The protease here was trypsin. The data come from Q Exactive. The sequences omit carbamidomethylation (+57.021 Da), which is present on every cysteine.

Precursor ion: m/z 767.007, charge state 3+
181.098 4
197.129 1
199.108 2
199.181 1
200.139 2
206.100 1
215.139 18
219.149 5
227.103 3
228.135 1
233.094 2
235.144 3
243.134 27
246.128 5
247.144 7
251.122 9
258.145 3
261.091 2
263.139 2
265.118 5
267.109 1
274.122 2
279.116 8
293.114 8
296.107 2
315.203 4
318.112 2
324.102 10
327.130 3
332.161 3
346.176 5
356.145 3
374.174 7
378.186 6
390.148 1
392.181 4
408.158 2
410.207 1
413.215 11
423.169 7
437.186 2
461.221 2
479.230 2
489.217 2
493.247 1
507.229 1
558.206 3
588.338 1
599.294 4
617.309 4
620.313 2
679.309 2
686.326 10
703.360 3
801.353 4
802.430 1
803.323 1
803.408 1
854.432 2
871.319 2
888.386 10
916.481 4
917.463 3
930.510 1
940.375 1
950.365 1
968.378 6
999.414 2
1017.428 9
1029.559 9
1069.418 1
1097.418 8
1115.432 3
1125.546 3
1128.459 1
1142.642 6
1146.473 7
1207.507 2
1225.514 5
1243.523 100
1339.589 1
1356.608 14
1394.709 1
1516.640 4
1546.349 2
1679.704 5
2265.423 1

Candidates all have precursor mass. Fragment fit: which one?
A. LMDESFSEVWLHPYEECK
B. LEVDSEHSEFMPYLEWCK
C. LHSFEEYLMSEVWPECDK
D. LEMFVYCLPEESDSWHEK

LEMFVYCLPEESDSWHEK, option D.

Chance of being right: 99%
Identified fragments: [(413.22, "y3"), (599.29, "y4"), (686.33, "y5"), (801.35, "y6"), (888.39, "y7"), (1017.43, "y8"), (1146.47, "y9"), (1243.52, "y10"), (1356.61, "y11"), (1516.64, "y12"), (1679.70, "y13"), (243.13, "b2"), (374.17, "b3"), (620.31, "b5"), (258.15, "y2-H2O"), (999.41, "y8-H2O"), (1128.46, "y9-H2O"), (1225.51, "y10-H2O"), (1339.59, "y11-NH3"), (215.14, "a2"), (346.18, "a3"), (199.11, "int. PE-CO"), (219.15, "int. FV-CO"), (227.10, "int. PE"), (233.09, "int. EM-CO"), (235.14, "int. VY-CO"), (246.13, "int. CL-CO"), (247.14, "int. FV"), (251.12, "int. MF-CO"), (261.09, "int. EM"), (263.14, "int. VY"), (267.11, "int. HE"), (274.12, "int. CL"), (279.12, "int. MF"), (296.11, "int. YC-CO"), (324.10, "int. YC"), (356.15, "int. PEE"), (378.19, "int. MFV"), (390.15, "int. EMF-H2O"), (408.16, "int. EMF"), (410.21, "int. FVY"), (423.17, "int. VYC"), (437.19, "int. YCL"), (507.23, "int. EMFV"), (558.21, "int. PEESD")]